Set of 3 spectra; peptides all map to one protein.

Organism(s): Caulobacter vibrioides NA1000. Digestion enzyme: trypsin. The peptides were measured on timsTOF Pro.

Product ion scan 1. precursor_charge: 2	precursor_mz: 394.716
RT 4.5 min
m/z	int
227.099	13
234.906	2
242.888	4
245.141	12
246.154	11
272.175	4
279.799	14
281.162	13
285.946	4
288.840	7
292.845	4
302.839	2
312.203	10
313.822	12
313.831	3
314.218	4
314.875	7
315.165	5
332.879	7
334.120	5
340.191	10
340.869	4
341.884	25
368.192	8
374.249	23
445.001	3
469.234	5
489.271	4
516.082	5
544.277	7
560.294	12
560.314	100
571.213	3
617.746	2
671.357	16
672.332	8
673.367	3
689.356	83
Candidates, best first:
  VEADKAR [almost certain]
Peak labels: 245.14 is y4++, 246.15 is y2+, 315.17 is int. ADK, 374.25 is y3+, 489.27 is y4+, 560.31 is y5+, 672.33 is y6-NH3+, 689.36 is y6+

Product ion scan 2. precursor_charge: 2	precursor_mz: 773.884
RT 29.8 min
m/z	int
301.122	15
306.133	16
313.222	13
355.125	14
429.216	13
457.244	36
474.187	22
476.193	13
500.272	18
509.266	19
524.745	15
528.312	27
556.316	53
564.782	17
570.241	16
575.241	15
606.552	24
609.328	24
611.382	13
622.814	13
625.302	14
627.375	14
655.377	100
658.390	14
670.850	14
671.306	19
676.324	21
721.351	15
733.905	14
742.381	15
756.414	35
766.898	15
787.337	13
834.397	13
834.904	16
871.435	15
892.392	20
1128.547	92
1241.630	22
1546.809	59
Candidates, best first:
  KNDVVVTDQELTDA [almost certain]
Peak labels: 306.13 is y3+, 457.24 is b4+, 474.19 is int. TDQE, 528.31 is a5+, 556.32 is b5+, 564.78 is b10++, 655.38 is b6+, 676.32 is y6+, 756.41 is b7+, 871.44 is b8+, 892.39 is y8+, 1128.55 is b10+, 1241.63 is b11+

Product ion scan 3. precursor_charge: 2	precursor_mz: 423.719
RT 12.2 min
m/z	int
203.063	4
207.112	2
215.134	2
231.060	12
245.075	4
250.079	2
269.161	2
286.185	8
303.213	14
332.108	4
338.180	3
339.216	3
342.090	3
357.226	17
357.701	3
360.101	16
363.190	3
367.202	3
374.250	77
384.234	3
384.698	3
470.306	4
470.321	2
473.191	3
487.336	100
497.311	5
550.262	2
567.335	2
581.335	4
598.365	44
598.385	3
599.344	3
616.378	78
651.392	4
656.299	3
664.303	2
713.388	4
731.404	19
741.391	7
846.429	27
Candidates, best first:
  DDELAKR [almost certain]
Peak labels: 203.06 is a2+, 231.06 is b2+, 245.08 is int. DE, 286.19 is y2-NH3+, 303.21 is y2+, 332.11 is a3+, 342.09 is b3-H2O+, 357.23 is y3-NH3+, 360.10 is b3+, 374.25 is y3+, 470.31 is y4-NH3+, 473.19 is b4+, 487.34 is y4+, 598.37 is y5-H2O+, 599.34 is y5-NH3+, 616.38 is y5+, 713.39 is y6-H2O+, 731.40 is y6+, 846.43 is parent+

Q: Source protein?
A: Trigger factor (tig, B8GX17).

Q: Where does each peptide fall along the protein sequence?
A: DDELAKR (257-263), VEADKAR (324-330), KNDVVVTDQELTDA (369-382).

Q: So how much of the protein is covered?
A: 28 of 452 residues, which is 6%.